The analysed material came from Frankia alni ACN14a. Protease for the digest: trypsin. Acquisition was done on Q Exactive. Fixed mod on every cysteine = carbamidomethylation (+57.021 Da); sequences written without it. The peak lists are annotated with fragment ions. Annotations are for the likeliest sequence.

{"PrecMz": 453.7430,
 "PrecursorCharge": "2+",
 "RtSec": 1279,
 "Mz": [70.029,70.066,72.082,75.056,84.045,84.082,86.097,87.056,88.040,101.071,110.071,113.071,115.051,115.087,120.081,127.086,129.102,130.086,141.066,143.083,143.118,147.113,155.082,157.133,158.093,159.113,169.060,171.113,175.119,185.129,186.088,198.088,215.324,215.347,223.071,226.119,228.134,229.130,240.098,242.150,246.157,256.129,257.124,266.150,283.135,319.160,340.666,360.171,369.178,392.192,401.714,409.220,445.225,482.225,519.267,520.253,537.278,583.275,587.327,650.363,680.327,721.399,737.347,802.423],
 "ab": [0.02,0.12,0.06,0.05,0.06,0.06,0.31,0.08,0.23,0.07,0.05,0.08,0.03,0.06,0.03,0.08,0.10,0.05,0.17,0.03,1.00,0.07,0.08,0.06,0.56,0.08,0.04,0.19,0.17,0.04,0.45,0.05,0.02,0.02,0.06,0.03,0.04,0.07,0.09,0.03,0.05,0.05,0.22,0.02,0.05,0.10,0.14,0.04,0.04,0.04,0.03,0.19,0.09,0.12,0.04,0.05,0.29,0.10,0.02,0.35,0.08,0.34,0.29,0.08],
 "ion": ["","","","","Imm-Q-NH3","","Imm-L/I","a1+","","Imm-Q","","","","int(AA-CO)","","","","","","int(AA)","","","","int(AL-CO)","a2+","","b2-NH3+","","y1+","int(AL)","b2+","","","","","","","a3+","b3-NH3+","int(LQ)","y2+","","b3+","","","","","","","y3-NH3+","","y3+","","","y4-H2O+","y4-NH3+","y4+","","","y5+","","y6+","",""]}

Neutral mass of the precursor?
905.471 Da [(m/z − 1.00728) × 2].

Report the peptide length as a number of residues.
A total of 8 residues.

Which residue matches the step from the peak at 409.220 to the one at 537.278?
A residue mass of 128.059, that of glutamine (Q), matches the observed gap of 128.058.

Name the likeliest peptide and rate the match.
NAALQYAR, secure
Probably mixed in: GIGPTYGDK, 2+, precursor 454.23. Ions: 147.113 (y1+); 171.113 (b2+); 228.134 (b3+); 319.160 (y3+); 482.225 (y4+); 583.275 (y5+); 680.327 (y6+); 737.347 (y7+)